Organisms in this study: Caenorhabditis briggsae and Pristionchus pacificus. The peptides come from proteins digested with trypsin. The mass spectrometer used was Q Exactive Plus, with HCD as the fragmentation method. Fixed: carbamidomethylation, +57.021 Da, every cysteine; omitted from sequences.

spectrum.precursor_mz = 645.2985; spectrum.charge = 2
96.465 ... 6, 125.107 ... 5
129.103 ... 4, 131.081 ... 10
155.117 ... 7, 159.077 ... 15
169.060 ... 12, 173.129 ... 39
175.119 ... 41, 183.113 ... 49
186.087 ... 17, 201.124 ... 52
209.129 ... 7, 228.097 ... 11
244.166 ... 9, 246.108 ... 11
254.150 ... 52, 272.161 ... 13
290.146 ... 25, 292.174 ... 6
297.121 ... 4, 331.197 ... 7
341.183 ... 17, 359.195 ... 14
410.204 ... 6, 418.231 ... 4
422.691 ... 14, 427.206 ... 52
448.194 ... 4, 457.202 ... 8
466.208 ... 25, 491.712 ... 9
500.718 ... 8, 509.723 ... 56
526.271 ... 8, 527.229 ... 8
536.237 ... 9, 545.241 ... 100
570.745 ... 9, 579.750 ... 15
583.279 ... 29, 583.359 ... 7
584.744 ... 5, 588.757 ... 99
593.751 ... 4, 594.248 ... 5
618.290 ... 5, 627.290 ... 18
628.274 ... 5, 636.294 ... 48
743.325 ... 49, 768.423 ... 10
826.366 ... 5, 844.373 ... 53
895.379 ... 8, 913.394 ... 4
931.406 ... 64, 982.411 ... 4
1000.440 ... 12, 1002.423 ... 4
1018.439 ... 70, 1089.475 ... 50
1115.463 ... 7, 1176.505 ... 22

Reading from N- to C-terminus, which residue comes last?
Arginine, written R.

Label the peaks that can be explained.
175.12 = y1 +R, 290.15 = y2 +D, 427.21 = y3 +H, 526.27 = y4 +V, 743.33 = y6 +CG, 844.37 = y7 +T, 422.69 = y7++, 931.41 = y8 +S, 466.21 = y8++, 1018.44 = y9 +S, 509.72 = y9++, 1089.48 = y10 +A, 545.24 = y10++, 1176.51 = y11 +S, 588.76 = y11++, 201.12 = b2 +LS, 272.16 = b3 +A, 359.20 = b4 +S, 826.37 = y7-H2O, 913.39 = y8-H2O, 457.20 = y8-H2O++, 500.72 = y9-H2O++, 536.24 = y10-H2O++, 579.75 = y11-H2O++, 183.11 = b2-H2O, 254.15 = b3-H2O, 341.18 = b4-H2O, 173.13 = a2, 244.17 = a3, 331.20 = a4, 636.29 = prec-H2O++, 131.08 = internal SA-CO, 159.08 = internal SA, 228.10 = internal SAS-H2O, 246.11 = internal SAS

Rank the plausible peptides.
{"LSASSTCGVHDR": 0.99}

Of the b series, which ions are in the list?
b2, b3 and b4.

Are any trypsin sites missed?
Zero missed sites.

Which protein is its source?
Lam-1 (WBGene00098403, A0A2A6CB13, Pristionchus pacificus), residues 44 to 55.